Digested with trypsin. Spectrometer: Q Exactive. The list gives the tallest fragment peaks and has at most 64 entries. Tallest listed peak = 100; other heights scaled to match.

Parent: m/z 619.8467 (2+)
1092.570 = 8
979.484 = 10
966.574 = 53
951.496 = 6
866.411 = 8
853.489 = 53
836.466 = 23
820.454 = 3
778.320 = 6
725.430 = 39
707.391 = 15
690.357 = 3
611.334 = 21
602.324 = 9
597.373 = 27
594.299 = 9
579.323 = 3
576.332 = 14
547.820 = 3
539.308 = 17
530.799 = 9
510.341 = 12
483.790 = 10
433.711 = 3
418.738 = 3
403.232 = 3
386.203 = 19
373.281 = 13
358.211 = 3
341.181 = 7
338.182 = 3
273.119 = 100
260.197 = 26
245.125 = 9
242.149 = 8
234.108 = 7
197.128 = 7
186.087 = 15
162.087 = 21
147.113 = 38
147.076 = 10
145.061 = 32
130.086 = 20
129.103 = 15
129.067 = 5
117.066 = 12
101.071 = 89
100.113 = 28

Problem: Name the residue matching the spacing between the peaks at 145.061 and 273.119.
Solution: The separation is 128.058, consistent with glutamine (Q) at residue mass 128.059.

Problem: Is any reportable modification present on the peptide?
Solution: None to report.

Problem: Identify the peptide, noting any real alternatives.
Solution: SGQLQQSHLLK
Reliability: 99%

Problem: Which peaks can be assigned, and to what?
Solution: 101.071 [Q immonium]; 117.066 [a2]; 129.103 [y1-H2O]; 130.086 [y1-NH3]; 145.061 [b2]; 147.113 [y1]; 186.087 [int(GQ)]; 242.149 [int(QL)]; 245.125 [a3]; 260.197 [y2]; 273.119 [b3]; 338.182 [int(SHL)]; 358.211 [a4]; 373.281 [y3]; 386.203 [b4]; 418.738 [y7-NH3 2+]; 433.711 [b8 2+]; 483.790 [y8 2+]; 510.341 [y4]; 539.308 [y9-NH3 2+]; 547.820 [y9 2+]; 576.332 [y10 2+]; 597.373 [y5]; 611.334 [p-NH3 2+]; 725.430 [y6]; 836.466 [y7-NH3]; 853.489 [y7]; 866.411 [b8]; 966.574 [y8]; 1092.570 [b10]

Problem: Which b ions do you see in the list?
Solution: b2, b3, b4, b8 and b10.

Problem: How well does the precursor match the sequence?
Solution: The expected m/z is 619.8462, making the error +0.8 ppm.